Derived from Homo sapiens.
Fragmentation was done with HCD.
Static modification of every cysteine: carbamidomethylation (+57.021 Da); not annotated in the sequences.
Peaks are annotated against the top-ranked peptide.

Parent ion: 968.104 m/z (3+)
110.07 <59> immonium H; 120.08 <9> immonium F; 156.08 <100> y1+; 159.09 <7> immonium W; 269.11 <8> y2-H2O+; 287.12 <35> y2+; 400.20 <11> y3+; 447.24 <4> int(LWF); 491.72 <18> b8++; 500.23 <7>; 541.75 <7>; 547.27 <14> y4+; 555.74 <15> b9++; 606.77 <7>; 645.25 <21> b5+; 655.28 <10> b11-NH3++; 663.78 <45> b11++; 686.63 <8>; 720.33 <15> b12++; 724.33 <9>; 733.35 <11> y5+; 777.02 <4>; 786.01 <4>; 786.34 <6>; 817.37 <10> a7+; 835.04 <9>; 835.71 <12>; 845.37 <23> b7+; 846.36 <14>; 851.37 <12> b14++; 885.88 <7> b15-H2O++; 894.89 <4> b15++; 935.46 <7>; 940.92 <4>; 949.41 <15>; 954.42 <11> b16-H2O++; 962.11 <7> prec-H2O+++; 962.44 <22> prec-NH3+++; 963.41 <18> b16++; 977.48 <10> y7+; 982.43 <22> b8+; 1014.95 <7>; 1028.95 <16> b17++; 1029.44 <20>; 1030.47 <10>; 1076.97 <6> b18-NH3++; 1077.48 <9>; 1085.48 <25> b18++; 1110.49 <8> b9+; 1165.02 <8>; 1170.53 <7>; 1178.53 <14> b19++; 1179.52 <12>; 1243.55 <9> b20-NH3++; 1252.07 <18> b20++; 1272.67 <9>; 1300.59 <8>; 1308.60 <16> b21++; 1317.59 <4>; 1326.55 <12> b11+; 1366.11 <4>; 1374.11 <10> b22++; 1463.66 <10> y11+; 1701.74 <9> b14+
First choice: ERDEDSLHQTDLFDSHMLWFLMH
Posterior probability: 98%
Calculated monoisotopic mass: 2901.2850 Da; Share of listed intensity explained: 76%; Source protein: DDB1- and CUL4-associated factor 8 (DCAF8, Q5TAQ9); Protein positions: 528-550; Protein's organism: Homo sapiens; Residues whose order the peaks leave open: E1-D5, S6-L7, T10-D11, F13-D14